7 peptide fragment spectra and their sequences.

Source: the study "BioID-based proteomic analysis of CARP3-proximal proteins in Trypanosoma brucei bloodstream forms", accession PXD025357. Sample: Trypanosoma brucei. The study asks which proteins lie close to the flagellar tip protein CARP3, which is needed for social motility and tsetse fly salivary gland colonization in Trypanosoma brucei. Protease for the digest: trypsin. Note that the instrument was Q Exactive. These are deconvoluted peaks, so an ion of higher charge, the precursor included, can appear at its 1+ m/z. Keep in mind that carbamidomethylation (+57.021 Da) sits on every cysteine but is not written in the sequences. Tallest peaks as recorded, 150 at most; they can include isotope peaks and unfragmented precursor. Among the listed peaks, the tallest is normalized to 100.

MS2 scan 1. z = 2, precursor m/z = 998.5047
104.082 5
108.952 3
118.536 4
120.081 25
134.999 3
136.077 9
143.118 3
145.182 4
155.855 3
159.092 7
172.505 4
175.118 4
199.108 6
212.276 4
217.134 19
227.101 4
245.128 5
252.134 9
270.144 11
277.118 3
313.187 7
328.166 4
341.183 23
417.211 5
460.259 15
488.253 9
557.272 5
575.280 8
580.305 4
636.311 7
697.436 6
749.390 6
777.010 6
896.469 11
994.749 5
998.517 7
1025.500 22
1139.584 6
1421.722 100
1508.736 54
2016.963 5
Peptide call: FPTAASPWLEFLTSCLR
Probability correct: 99%
Theoretical neutral mass: 1994.9924 Da
Share of listed intensity explained: 77%
Cleavages seen: 9 of 16
From protein: cyclin-dependent kinase (Tb11.01.8550, Q381A7)
Observed mass: 1994.995 Da
Peak labels:
120.081  immonium F
159.092  immonium W
175.118  y1
199.108  int(PT)
217.134  a2
245.128  b2
252.134  int(PTA-18)
270.144  int(PTA)
277.118  int(EF)
328.166  b3-18
341.183  int(PTAA)
417.211  b4
488.253  b5
557.272  b6-18
575.280  b6
636.311  y5
749.390  y6
896.469  y7
1025.500  y8
1421.722  y11
1508.736  y12

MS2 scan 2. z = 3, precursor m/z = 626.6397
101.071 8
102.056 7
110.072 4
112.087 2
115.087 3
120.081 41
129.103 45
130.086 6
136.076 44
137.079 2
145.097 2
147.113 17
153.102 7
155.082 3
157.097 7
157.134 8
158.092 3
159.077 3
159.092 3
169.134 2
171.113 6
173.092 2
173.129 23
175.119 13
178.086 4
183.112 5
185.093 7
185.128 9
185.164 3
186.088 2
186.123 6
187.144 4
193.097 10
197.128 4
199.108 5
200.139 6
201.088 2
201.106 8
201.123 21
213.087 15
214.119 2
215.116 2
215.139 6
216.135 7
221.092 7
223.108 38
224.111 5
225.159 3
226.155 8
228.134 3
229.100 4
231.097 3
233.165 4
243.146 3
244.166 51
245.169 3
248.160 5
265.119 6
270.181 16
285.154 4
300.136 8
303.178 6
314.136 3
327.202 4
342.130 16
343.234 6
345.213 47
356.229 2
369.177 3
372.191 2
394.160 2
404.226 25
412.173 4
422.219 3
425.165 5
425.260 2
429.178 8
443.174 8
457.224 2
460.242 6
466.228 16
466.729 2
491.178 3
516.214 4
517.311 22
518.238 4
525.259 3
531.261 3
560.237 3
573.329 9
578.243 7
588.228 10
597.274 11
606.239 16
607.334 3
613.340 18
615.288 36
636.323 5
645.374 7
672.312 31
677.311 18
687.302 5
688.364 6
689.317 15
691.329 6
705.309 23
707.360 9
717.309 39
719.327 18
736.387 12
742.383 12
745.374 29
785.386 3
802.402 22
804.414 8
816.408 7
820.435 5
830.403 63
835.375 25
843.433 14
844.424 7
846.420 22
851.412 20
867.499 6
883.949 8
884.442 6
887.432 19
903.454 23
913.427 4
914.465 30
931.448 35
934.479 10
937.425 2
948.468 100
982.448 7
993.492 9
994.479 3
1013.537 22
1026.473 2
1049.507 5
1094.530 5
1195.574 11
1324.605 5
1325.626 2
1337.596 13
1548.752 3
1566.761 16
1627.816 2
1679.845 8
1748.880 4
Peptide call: SYPMAESVVATESTIHR
Probability correct: 90%
Theoretical neutral mass: 1876.8989 Da
Share of listed intensity explained: 14%
Cleavages seen: 8 of 16
From protein: Hypoxanthine-guanine phosphoribosyltransferase, putative (Tb10.70.6660, Q38CA1)
Observed mass: 1876.897 Da
Peak labels:
102.056  immonium E
110.072  immonium H
112.087  immonium R-17
136.076  immonium Y
137.079  immonium Y+i
158.092  y1-17
175.119  y1
223.108  a2
224.111  a2+i
422.219  y7^2
425.260  y3
613.340  y5
742.383  y6
843.433  y7
887.432  y16-17^2
914.465  y8
1013.537  y9
1627.816  y15

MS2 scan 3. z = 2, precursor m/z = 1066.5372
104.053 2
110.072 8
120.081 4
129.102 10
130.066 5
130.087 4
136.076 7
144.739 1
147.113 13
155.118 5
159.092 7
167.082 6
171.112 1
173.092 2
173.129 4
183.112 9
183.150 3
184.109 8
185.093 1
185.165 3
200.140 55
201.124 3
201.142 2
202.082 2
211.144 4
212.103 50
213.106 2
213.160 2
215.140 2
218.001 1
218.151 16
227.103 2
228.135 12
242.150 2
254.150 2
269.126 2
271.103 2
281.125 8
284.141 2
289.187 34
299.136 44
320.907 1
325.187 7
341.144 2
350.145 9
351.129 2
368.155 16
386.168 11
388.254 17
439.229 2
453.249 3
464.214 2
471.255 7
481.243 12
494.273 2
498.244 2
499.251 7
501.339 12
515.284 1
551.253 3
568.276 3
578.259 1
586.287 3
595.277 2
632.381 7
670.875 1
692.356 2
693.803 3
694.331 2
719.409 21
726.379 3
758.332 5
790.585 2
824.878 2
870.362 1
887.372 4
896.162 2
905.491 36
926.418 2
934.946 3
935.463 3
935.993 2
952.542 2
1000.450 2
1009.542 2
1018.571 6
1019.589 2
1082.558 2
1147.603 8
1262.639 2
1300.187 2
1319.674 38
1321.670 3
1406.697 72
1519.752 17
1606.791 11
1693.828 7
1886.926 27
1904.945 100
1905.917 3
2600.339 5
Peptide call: NLPNSSLSGDEIWSMLVAAK
Probability correct: 99%
Theoretical neutral mass: 2131.0620 Da
Share of listed intensity explained: 79%
Cleavages seen: 18 of 19
From protein: Uncharacterized protein (Tb07.26A24.470, Q57X86)
Observed mass: 2131.060 Da
Peak labels:
104.053  immonium M
129.102  y1-18
130.087  y1-17
147.113  y1
159.092  immonium W
171.112  int(VA)
183.150  int(LP-28)
184.109  int(PN-28)
185.165  int(LV-28)
200.140  a2
201.124  y2-17
201.142  a2+i
202.082  int(NS)
211.144  int(LP)
212.103  int(PN)
213.106  int(PN)+i
213.160  int(LV)
218.151  y2
228.135  b2
242.150  int(VAA)
281.125  int(PNS-18)
289.187  y3
299.136  int(PNS)
325.187  b3
386.168  int(PNSS)
388.254  y4
439.229  b4
499.251  int(PNSSL)
501.339  y5
586.287  int(PNSSLS)
595.277  b6-18
632.381  y6
719.409  y7
726.379  b7
905.491  y8
1018.571  y9
1147.603  y10
1262.639  y11
1319.674  y12
1406.697  y13
1519.752  y14
1606.791  y15
1693.828  y16
1886.926  y18-18
1904.945  y18

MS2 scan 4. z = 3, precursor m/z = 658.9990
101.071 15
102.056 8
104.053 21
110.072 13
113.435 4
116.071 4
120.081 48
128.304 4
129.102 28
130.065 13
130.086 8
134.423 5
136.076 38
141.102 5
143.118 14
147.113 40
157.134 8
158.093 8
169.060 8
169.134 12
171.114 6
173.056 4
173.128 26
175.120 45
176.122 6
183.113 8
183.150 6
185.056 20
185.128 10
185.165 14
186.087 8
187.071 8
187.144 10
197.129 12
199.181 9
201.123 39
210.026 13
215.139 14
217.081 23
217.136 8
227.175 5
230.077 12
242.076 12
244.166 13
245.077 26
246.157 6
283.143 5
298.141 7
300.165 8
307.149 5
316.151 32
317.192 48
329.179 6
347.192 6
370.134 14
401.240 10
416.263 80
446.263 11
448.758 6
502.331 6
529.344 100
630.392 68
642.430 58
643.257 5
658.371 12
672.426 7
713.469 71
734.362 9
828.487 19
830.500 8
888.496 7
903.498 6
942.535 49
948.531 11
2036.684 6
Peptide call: LSDISEEMQNDALLVAAR
Probability correct: 99%
Theoretical neutral mass: 1973.9728 Da
Share of listed intensity explained: 56%
Cleavages seen: 11 of 17
From protein: Dynein light chain (Tb11.03.0815, Q387L9)
Observed mass: 1973.975 Da
Peak labels:
101.071  immonium Q
102.056  immonium E
104.053  immonium M
143.118  int(VA-28)
157.134  int(AL-28)
158.093  y1-17
171.114  int(VA)
173.128  a2
175.120  y1
176.122  y1+i
183.113  b2-18
185.128  int(AL)
187.071  int(DA)
199.181  int(LL-28)
201.123  b2
217.081  int(SE)
227.175  int(LL)
230.077  int(ND)
246.157  y2
298.141  b3-18
300.165  y3-17
316.151  b3
317.192  y3
416.263  y4
529.344  y5
642.430  y6
713.469  y7
828.487  y8
942.535  y9

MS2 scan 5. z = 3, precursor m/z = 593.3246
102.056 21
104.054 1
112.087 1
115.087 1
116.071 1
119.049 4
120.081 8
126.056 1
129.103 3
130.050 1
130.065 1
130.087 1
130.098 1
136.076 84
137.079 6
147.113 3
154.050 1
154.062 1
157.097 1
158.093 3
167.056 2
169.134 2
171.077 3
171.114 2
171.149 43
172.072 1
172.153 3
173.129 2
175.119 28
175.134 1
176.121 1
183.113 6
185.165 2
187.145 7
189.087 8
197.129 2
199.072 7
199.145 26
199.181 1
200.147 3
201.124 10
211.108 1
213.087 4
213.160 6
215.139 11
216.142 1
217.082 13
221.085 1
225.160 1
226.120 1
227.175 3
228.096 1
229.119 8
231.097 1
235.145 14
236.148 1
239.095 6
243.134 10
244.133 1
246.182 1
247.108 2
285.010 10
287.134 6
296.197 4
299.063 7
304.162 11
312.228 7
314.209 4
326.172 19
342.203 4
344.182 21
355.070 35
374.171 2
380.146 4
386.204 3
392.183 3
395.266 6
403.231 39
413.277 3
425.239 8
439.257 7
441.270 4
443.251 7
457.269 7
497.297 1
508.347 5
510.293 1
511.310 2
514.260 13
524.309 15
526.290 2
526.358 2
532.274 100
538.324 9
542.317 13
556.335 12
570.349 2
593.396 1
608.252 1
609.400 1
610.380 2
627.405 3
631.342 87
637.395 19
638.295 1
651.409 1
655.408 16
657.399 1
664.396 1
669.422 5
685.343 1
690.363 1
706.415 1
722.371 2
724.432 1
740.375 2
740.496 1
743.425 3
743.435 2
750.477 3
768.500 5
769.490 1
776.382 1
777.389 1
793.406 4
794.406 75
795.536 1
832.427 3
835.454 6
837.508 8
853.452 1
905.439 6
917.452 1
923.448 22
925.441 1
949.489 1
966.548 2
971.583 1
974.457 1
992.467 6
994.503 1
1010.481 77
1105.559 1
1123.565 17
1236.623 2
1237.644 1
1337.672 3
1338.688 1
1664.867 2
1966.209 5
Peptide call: VVLETLISEYVEVER
Probability correct: 99%
Theoretical neutral mass: 1776.9509 Da
Share of listed intensity explained: 81%
Cleavages seen: 13 of 14
From protein: Acetyl-CoA carboxylase, putative (Tb08.10K10.720, Q57YR7)
Observed mass: 1776.952 Da
Peak labels:
102.056  immonium E
112.087  immonium R-17
136.076  immonium Y
137.079  immonium Y+i
158.093  y1-17
171.149  a2
172.153  a2+i
173.129  int(IS-28)
175.119  y1
176.121  y1+i
183.113  int(IS-18)
185.165  int(VL-28)
187.145  int(TL-28)
189.087  int(SE-28)
197.129  int(TL-18)
199.072  int(SE-18)
199.145  b2
199.181  int(LI-28)
200.147  b2+i
201.124  int(IS)
211.108  int(VE-18)
213.087  int(ET-18)
213.160  int(VL)
215.139  int(TL)
216.142  int(TL)+i
217.082  int(SE)
227.175  int(LI)
229.119  int(VE)
231.097  int(ET)
243.134  int(LE)
287.134  y2-17
296.197  int(LIS-18)
304.162  y2
312.228  b3
314.209  int(LIS)
326.172  int(LET-18)
342.203  int(VLE)
344.182  int(LET)
374.171  int(EYV-18)
380.146  int(SEY)
386.204  y3-17
392.183  int(EYV)
403.231  y3
413.277  a4
441.270  b4
443.251  int(VLET)
457.269  int(LETL)
514.260  y4-18
524.309  b5-18
532.274  y4
542.317  b5
627.405  a6
631.342  y5
637.395  b6-18
655.408  b6
750.477  b7-18
794.406  y6
837.508  b8-18
905.439  y7-18
923.448  y7
966.548  b9-18
992.467  y8-18
1010.481  y8
1105.559  y9-18
1123.565  y9

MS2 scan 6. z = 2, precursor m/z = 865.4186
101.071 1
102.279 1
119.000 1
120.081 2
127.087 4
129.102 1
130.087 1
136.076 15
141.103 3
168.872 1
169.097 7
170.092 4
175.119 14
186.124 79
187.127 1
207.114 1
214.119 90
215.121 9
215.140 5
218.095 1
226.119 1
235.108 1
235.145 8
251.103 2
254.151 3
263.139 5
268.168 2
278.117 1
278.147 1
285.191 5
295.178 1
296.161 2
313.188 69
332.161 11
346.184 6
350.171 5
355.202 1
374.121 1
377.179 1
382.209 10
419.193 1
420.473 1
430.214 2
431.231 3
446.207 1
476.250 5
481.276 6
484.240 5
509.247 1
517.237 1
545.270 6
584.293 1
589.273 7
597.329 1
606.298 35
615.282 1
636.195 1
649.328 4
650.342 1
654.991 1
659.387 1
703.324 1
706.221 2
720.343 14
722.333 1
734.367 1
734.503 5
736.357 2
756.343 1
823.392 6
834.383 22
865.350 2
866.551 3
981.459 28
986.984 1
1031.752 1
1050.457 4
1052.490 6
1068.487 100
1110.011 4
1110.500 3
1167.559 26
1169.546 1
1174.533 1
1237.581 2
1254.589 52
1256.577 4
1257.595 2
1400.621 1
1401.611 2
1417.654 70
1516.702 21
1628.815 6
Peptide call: NVVYSVSFNNPYGNR
Probability correct: 99%
Theoretical neutral mass: 1728.8220 Da
Share of listed intensity explained: 80%
Cleavages seen: 12 of 14
From protein: Dynein assembly factor with WD repeat domains 1 (Tb08.29H22.320, Q57W14)
Observed mass: 1728.823 Da
Peak labels:
120.081  immonium F
136.076  immonium Y
175.119  y1
186.124  a2
187.127  a2+i
207.114  int(SF-28)
214.119  b2
215.121  b2+i
235.108  int(SF)
235.145  int(VY-28)
251.103  int(YS)
263.139  int(VY)
285.191  a3
295.178  b3-18
296.161  b3-17
313.188  b3
332.161  int(VYS-18)
346.184  y3
350.171  int(VYS)
476.250  b4
509.247  y4
545.270  b5-18
589.273  y5-17
606.298  y5
703.324  y6-17
720.343  y6
834.383  y7
981.459  y8
1068.487  y9
1167.559  y10
1254.589  y11
1400.621  y12-17
1417.654  y12

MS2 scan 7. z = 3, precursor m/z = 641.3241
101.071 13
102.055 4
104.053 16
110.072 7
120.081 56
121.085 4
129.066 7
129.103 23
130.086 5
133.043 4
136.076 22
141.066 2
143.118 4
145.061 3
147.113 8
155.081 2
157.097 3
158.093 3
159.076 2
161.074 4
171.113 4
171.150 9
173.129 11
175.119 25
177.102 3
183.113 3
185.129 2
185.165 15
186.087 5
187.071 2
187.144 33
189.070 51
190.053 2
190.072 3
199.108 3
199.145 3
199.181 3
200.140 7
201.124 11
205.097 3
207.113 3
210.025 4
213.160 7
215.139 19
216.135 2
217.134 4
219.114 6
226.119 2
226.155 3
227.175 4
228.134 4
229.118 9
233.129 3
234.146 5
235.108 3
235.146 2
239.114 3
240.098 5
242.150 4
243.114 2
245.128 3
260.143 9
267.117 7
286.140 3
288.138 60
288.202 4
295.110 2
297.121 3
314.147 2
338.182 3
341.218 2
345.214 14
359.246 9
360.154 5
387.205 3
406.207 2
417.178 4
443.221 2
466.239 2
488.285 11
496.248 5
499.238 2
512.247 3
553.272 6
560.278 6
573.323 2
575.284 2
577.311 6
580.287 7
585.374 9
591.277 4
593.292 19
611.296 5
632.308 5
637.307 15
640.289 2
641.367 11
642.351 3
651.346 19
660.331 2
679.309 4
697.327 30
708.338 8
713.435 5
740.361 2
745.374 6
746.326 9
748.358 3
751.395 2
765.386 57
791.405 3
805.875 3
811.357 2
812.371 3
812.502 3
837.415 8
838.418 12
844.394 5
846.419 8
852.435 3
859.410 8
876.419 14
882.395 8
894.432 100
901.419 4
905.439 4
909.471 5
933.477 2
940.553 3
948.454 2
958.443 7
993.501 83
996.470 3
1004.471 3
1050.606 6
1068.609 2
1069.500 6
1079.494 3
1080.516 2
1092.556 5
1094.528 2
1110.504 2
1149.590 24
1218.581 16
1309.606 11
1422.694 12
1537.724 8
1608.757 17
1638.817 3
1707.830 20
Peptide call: TLVADLGAANHLSSEHMR
Probability correct: 99%
Theoretical neutral mass: 1920.9476 Da
Share of listed intensity explained: 16%
Cleavages seen: 12 of 17
Observed mass: 1920.950 Da
Peak labels:
102.055  immonium E
104.053  immonium M
110.072  immonium H
158.093  y1-17
175.119  y1
187.144  a2
215.139  b2
443.221  y3
591.277  y10^2
746.326  y6
859.410  y7
909.471  b10-17
996.470  y8
1110.504  y9
1309.606  y12
1422.694  y13
1537.724  y14
1608.757  y15
1707.830  y16